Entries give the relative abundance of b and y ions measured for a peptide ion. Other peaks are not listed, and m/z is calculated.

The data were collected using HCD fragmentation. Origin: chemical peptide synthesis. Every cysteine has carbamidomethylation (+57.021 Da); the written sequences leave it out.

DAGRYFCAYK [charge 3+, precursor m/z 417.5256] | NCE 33
(147.113,92) = y1
(187.071,25) = b2
(200.601,1) = b4^2+
(271.126,2) = y4^2+
(310.176,65) = y2
(381.213,35) = y3
(400.194,16) = b4
(504.242,5) = y7^2+
(532.753,100) = y8^2+
(541.244,36) = y4
(563.257,5) = b5
(568.271,20) = y9^2+
(688.312,8) = y5
(710.326,7) = b6
(851.376,7) = y6

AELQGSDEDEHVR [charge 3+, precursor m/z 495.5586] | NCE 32
(175.119,22) = y1
(201.087,92) = b2
(206.127,2) = y3^2+
(270.648,4) = y4^2+
(274.187,15) = y2
(314.171,12) = b3
(328.162,4) = y5^2+
(392.683,10) = y6^2+
(411.246,18) = y3
(450.196,20) = y7^2+
(493.712,19) = y8^2+
(522.223,100) = y9^2+
(540.289,22) = y4
(586.252,25) = y10^2+
(642.794,26) = y11^2+
(655.316,28) = y5
(784.358,16) = y6
(899.385,17) = y7
(986.417,8) = y8
(1043.439,47) = y9
(1171.497,2) = y10

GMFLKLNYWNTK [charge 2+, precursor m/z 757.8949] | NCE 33
(147.113,16) = y1
(189.069,31) = b2
(248.160,29) = y2
(336.138,100) = b3
(362.203,31) = y3
(449.222,14) = b4
(533.788,22) = y8^2+
(548.283,24) = y4
(577.317,4) = b5
(590.330,12) = y9^2+
(634.318,1) = b10^2+
(663.864,15) = y10^2+
(684.842,1) = b11^2+
(690.401,15) = b6
(711.346,18) = y5
(729.384,4) = y11^2+
(804.444,8) = b7
(825.389,38) = y6
(938.473,66) = y7
(967.507,12) = b8
(1066.568,47) = y8
(1153.586,4) = b9
(1179.652,16) = y9
(1267.629,3) = b10
(1326.720,7) = y10
(1368.677,1) = b11

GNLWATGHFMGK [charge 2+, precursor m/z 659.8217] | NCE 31
(147.113,6) = y1
(172.072,94) = b2
(204.134,24) = y2
(285.156,46) = b3
(335.175,16) = y3
(338.665,1) = y6^2+
(389.189,1) = y7^2+
(424.708,3) = y8^2+
(471.235,13) = b4
(482.243,23) = y4
(517.747,15) = y9^2+
(542.272,7) = b5
(574.289,7) = y10^2+
(619.302,13) = y5
(643.320,2) = b6
(676.324,26) = y6
(777.371,53) = y7
(837.400,3) = b8
(848.408,100) = y8
(984.469,5) = b9
(1034.488,58) = y9
(1115.509,3) = b10
(1147.572,6) = y10
(1172.531,1) = b11

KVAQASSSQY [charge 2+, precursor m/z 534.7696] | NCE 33
(182.081,100) = y1
(228.171,5) = b2
(249.655,3) = b5^2+
(293.171,10) = b6^2+
(299.208,12) = b3
(310.140,16) = y2
(380.203,1) = b8^2+
(397.172,4) = y3
(427.266,15) = b4
(484.204,2) = y4
(498.303,34) = b5
(571.236,4) = y5
(585.336,29) = b6
(642.273,3) = y6
(672.367,39) = b7
(759.400,40) = b8
(887.458,45) = b9

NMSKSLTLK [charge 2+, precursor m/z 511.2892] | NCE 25
(147.113,27) = y1
(246.091,42) = b2
(260.197,10) = y2
(333.123,8) = b3
(345.231,1) = y6^2+
(361.245,6) = y3
(381.694,1) = b7^2+
(388.747,12) = y7^2+
(438.236,1) = b8^2+
(454.268,44) = y8^2+
(461.218,2) = b4
(474.329,4) = y4
(548.250,1) = b5
(561.361,30) = y5
(661.334,2) = b6
(689.456,19) = y6
(762.381,7) = b7
(776.488,100) = y7
(875.466,9) = b8
(907.528,4) = y8

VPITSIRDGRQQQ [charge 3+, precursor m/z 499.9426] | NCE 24
(147.076,7) = y1
(197.128,15) = b2
(310.213,3) = b3
(384.242,1) = b7^2+
(411.260,1) = b4
(441.756,6) = b8^2+
(544.284,11) = y9^2+
(594.808,63) = y10^2+
(616.316,8) = y5
(651.350,84) = y11^2+
(699.876,100) = y12^2+
(731.343,1) = y6

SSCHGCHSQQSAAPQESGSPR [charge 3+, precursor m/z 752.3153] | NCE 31
(272.172,5) = y2
(416.225,5) = y4
(429.209,45) = y8^2+
(464.728,5) = y9^2+
(472.161,4) = b4
(503.257,13) = y5
(521.185,13) = b9^2+
(585.214,25) = b10^2+
(628.730,20) = b11^2+
(632.300,16) = y6
(664.249,21) = b12^2+
(699.767,25) = b13^2+
(760.358,7) = y7
(826.272,7) = b7
(857.411,100) = y8
(913.304,7) = b8
(928.448,24) = y9
(960.922,5) = y18^2+
(999.485,18) = y10
(1041.363,4) = b9
(1086.517,18) = y11
(1214.576,6) = y12
(1327.490,5) = b12
(1398.527,12) = b13

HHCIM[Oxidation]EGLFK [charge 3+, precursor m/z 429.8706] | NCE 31
(138.066,8) = b2^2+
(147.113,100) = y1
(218.082,30) = b3^2+
(274.624,42) = b4^2+
(275.125,87) = b2
(294.181,68) = y2
(348.141,39) = b5^2+
(412.663,24) = b6^2+
(435.156,74) = b3
(441.173,46) = b7^2+
(464.287,53) = y4
(548.240,66) = b4
(593.329,84) = y5
(695.275,16) = b5
(740.365,37) = y6
(881.339,29) = b7

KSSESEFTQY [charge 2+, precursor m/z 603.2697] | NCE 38
(182.081,100) = y1
(216.134,8) = b2
(303.166,6) = b3
(310.140,11) = y2
(324.645,1) = b6^2+
(411.187,2) = y3
(432.209,21) = b4
(448.703,5) = b8^2+
(519.241,17) = b5
(648.284,99) = b6
(795.352,46) = b7
(896.400,11) = b8
(1024.458,4) = b9

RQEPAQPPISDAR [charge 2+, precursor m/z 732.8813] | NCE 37
(175.119,15) = y1
(246.156,100) = y2
(285.167,3) = b2
(355.683,3) = b6^2+
(361.183,1) = y3
(378.206,1) = y7^2+
(404.209,2) = b7^2+
(414.210,17) = b3
(448.215,1) = y4
(452.735,1) = b8^2+
(511.262,2) = b4
(526.280,1) = y10^2+
(561.299,1) = y5
(582.299,7) = b5
(645.826,1) = b12^2+
(658.352,2) = y6
(710.358,26) = b6
(755.405,15) = y7
(807.411,1) = b7
(883.463,1) = y8
(904.464,1) = b8
(954.500,1) = y9
(1017.548,2) = b9
(1051.553,18) = y10
(1104.580,1) = b10
(1180.596,3) = y11
(1219.607,38) = b11
(1290.644,2) = b12
(1308.654,5) = y12

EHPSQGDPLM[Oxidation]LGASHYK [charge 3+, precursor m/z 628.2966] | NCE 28
(147.113,6) = y1
(267.109,78) = b2
(310.176,13) = y2
(331.666,3) = y6^2+
(364.162,1) = b3
(376.154,12) = b7^2+
(388.208,8) = y7^2+
(424.680,44) = b8^2+
(447.235,9) = y3
(451.194,1) = b4
(461.726,19) = y8^2+
(481.222,22) = b9^2+
(518.268,6) = y9^2+
(534.267,12) = y4
(554.740,33) = b10^2+
(566.795,48) = y10^2+
(579.252,5) = b5
(605.304,18) = y5
(611.282,5) = b11^2+
(624.308,2) = y11^2+
(636.274,4) = b6
(639.793,1) = b12^2+
(652.819,2) = y12^2+
(662.326,95) = y6
(716.848,4) = y13^2+
(751.301,71) = b7
(760.364,8) = y14^2+
(775.410,84) = y7
(808.891,100) = y15^2+
(848.353,19) = b8
(922.445,59) = y8
(961.437,33) = b9
(1035.529,5) = y9
(1108.473,10) = b10
(1132.582,18) = y10